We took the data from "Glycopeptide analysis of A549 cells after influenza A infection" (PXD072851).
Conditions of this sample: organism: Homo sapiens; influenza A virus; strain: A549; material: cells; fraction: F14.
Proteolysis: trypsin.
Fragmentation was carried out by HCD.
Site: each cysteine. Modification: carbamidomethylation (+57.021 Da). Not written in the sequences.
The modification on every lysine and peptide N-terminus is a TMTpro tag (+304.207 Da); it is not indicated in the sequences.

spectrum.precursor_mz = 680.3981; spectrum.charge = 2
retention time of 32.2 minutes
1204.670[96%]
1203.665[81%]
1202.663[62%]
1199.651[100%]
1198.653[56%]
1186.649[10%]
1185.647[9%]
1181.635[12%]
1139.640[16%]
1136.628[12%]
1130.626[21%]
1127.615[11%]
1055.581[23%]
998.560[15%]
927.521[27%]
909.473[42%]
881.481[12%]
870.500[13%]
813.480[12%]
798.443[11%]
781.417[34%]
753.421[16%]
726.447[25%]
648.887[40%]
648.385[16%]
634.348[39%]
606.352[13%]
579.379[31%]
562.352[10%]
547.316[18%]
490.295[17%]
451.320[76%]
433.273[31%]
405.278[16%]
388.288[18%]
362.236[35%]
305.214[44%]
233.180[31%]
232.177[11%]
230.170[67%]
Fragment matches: {"305.214": "whole tag", "362.236": "b(1)", "405.278": "a(2)", "433.273": "b(2)", "451.320": "y(1)", "490.295": "b(3)", "547.316": "b(4)", "562.352": "y(2)-NH3", "579.379": "y(2)", "606.352": "a(5)", "634.348": "b(5)", "726.447": "y(3)", "753.421": "a(6)", "781.417": "b(6)", "813.480": "y(4)", "870.500": "y(5)", "881.481": "a(7)", "909.473": "b(7)", "927.521": "y(6)", "998.560": "y(7)"}
Sequence: GAGGSFQK - 0.99
Formula: C48[13C]14H100N12[15N]4O17
Calculated monoisotopic mass: 1358.7803 Da
Precursor error: +1.0 ppm
Bond coverage: 7 of 7
Protein's organism: Homo sapiens
Stretches of unproven order: none